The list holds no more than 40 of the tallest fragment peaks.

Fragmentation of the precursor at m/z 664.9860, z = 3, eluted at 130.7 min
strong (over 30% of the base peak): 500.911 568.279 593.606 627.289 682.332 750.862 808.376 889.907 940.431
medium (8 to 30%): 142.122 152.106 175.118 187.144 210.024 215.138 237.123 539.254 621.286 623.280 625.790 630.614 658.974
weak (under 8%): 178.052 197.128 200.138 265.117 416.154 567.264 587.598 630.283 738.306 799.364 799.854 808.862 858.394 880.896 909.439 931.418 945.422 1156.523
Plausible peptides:
* LTYDHLDQLRDWMMR	near certain, 99%
Mods: none
Error: +0.8 ppm
Share of listed intensity explained: 81%
Cleavages seen: 10 of 14
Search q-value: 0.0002
Precursor neutral mass: 1991.936 Da
Marked peaks:
  175.118 y1
  623.280 y4
  738.306 y5
  568.279 y8++
  625.790 y9++
  682.332 y10++
  750.862 y11++
  808.376 y12++
  539.254 y12+++
  889.907 y13++
  593.606 y13+++
  940.431 y14++
  627.289 y14+++
  215.138 b2
  630.283 b5
  858.394 b7
  799.364 y12-H2O++
  799.854 y12-NH3++
  880.896 y13-H2O++
  931.418 y14-H2O++
  197.128 b2-H2O
  187.144 a2
  658.974 p-H2O+++
  237.123 internal-TY-CO
  265.117 internal-TY
  416.154 internal-YDH

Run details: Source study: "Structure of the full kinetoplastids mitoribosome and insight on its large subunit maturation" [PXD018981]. The study covers Leishmania tarentolae and Trypanosoma cruzi cruzi. The proteins were cleaved with trypsin. Tandem mass spectra were obtained on Q Exactive.